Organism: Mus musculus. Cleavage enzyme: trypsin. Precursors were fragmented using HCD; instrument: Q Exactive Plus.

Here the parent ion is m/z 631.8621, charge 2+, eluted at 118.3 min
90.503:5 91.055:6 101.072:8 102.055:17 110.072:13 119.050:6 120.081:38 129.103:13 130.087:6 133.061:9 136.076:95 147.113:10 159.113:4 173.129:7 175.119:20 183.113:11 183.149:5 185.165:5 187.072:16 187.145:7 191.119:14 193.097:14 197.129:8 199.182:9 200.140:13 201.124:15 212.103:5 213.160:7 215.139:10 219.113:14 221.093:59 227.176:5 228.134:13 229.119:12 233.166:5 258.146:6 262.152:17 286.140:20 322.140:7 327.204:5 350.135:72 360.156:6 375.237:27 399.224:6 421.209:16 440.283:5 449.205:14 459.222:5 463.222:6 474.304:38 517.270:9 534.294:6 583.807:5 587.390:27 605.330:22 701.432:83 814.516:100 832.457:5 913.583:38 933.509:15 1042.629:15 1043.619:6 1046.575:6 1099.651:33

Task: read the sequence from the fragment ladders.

Since the precursor at m/z 631.8621 has charge 2+, its neutral mass is 1261.710 Da.

y ladder as read from the C-terminus, with water plus a proton (19.018) as the base:
y1 175.119: +156.101 = R
y2 262.152: +87.033 = S
y3 375.237: +113.085 = L/I
y4 474.304: +99.067 = V
y5 587.390: +113.086 = L/I
y6 701.432: +114.042 = N
y7 814.516: +113.084 = L/I
y8 913.583: +99.067 = V
y9 1042.629: +129.046 = E
y10 1099.651: +57.022 = G
End of the y ladder to MH+: 163.07 = Y

Here is the b series, read from the N-terminus and starting from a proton (1.007):
b2 221.093: +220.086 = possibly G + Y (order not shown)
b3 350.135: +129.042 = E
b4 449.205: +99.070 = V

Sequence matched: YGEVLNLVLSR (theoretical mass 1261.703 Da). The masses do not tell L from I, so that choice is not read from the ladders.

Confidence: confident, 99%
Matched peaks: y1 (175.12); y2 (262.15); y3 (375.24); y4 (474.30); y5 (587.39); y6 (701.43); y7 (814.52); y8 (913.58); y9 (1042.63); y10 (1099.65); b2 (221.09); b3 (350.14); b4 (449.21); a2 (193.10); a3 (322.14); a4 (421.21); int(LS-28) (173.13); int(LS-18) (183.11); int(VL-28) (185.17); int(GE) (187.07); int(LN-28) (200.14); int(LS) (201.12); int(VL) (213.16); int(LN) (228.13); int(EV) (229.12); int(GEV) (286.14); int(VLN) (327.20); int(GEVL) (399.22); imm. E (102.06); imm. Y (136.08)